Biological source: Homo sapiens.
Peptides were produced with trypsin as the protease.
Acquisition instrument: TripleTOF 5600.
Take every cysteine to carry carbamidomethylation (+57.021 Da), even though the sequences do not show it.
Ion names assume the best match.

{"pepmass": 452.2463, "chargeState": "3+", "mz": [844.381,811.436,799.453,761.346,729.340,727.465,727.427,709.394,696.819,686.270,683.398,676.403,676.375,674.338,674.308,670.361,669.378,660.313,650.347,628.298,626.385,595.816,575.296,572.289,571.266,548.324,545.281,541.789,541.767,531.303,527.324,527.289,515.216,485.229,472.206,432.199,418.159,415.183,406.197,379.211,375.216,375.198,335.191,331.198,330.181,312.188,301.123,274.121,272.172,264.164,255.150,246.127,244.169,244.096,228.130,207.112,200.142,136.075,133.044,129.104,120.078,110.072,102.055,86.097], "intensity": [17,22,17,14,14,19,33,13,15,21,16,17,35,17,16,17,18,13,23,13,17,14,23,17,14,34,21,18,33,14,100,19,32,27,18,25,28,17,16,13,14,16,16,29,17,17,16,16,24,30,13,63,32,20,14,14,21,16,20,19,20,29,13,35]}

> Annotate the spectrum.
y2 244.169; y3 331.198; y5 527.324; y5++ 264.164; y6 626.385; y7 727.427; b4 418.159; b5 515.216; b6 628.298; b7 729.340; y1-H2O 129.104; imm(L/I) 86.097

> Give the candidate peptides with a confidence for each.
SSDQPLTVPVSPK - firm